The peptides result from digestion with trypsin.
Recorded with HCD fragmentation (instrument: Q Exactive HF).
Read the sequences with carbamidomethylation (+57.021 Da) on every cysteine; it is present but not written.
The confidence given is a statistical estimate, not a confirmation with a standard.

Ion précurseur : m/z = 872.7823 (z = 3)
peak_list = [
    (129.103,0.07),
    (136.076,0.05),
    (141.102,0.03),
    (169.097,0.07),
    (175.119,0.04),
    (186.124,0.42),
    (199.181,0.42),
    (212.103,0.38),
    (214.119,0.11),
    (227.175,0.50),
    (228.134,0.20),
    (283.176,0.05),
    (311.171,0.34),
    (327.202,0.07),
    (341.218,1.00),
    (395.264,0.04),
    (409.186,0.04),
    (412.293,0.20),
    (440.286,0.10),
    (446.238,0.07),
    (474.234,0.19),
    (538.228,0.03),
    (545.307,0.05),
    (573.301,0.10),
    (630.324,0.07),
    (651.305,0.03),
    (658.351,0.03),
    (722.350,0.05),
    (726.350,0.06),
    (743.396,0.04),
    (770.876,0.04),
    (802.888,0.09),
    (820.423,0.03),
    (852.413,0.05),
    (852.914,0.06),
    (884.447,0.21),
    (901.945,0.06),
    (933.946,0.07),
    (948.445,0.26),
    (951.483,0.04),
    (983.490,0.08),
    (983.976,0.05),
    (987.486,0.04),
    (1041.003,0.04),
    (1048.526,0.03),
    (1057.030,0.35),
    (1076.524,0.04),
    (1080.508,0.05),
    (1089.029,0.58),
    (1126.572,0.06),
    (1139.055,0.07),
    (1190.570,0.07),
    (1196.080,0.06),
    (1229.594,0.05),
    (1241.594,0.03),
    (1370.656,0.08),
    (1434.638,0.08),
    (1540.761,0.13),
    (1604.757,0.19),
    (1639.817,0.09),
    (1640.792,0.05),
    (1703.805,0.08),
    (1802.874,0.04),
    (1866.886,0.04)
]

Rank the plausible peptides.
ILNVPNVYVGIEDNKPEAIESM[+15.9949]R (very strong, 99%)

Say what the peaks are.
m/z 136.076: imm(Y)
m/z 175.119: y1
m/z 186.124: NV-CO internal
m/z 199.181: a2
m/z 212.103: PN internal
m/z 214.119: NV internal
m/z 227.175: b2
m/z 228.134: LN internal
m/z 311.171: NVP internal
m/z 327.202: LNV internal
m/z 341.218: b3
m/z 409.186: y3
m/z 412.293: a4
m/z 440.286: b4
m/z 474.234: y4-CH4SO
m/z 538.228: y4
m/z 573.301: PNVYV internal
m/z 630.324: PNVYVG internal
m/z 658.351: y6-CH4SO
m/z 722.350: y6
m/z 802.888: y14^2+
m/z 852.413: y15^2+
m/z 852.914: y15^2+ isotope
m/z 884.447: y8-CH4SO
m/z 901.945: y16-CH4SO^2+
m/z 933.946: y16^2+
m/z 948.445: y8
m/z 951.483: y17-CH4SO^2+
m/z 983.490: y17^2+
m/z 1057.030: y19-CH4SO^2+
m/z 1080.508: y19-NH3^2+
m/z 1089.029: y19^2+
m/z 1370.656: y12-CH4SO
m/z 1434.638: y12
m/z 1540.761: y14-CH4SO
m/z 1604.757: y14
m/z 1639.817: y15-CH4SO
m/z 1866.886: y16